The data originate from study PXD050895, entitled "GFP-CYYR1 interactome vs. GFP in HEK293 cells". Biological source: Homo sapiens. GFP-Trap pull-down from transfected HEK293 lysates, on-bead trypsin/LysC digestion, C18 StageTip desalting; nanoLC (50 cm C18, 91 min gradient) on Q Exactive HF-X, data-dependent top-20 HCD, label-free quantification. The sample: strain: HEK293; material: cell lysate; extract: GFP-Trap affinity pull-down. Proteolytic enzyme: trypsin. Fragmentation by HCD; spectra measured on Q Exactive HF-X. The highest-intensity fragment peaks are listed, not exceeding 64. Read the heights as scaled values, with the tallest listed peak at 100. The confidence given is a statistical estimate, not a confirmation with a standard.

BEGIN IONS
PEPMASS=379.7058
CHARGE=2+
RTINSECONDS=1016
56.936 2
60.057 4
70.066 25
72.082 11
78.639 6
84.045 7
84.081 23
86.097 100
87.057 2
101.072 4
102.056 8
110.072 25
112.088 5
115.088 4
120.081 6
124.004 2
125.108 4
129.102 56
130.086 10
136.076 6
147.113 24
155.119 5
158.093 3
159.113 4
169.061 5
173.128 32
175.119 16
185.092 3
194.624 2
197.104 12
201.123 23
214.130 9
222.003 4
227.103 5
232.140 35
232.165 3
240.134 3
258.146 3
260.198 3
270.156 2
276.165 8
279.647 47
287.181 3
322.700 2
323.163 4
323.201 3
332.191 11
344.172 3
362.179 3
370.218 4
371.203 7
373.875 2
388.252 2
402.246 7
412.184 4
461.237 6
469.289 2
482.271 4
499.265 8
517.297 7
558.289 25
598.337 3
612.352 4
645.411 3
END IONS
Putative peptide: LSPEGQK
Confidence: 0.95
Elemental formula: C32H55N9O12 | Precursor error: +0.0 ppm | Share of listed intensity explained: 62% | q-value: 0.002 | Source protein: Tripartite motif-containing protein 5 (TRIM5, Q9C035) | Organism: Homo sapiens | Measured neutral mass: 757.397 Da
Annotation:
| m/z | ion |
|---|---|
| 86.097 | L/I immonium |
| 129.102 | y1-H2O |
| 279.647 | y5^2 |
| 173.128 | a2 |
| 558.289 | y5 |
| 70.066 | P immonium |
| 147.113 | y1 |
| 201.123 | b2 |
| 84.081 | K-NH3 immonium |
| 332.191 | y3 |
| 130.086 | y1-NH3 |
| 102.056 | E immonium |
| 84.045 | E-H2O immonium |
| 461.237 | y4 |
| 227.103 | int. PE |
| 101.072 | Q immonium |
| 412.184 | int. PEGQ |
| 323.163 | y6^2 |
| 258.146 | y2-NH3 |
| 185.092 | int. SP |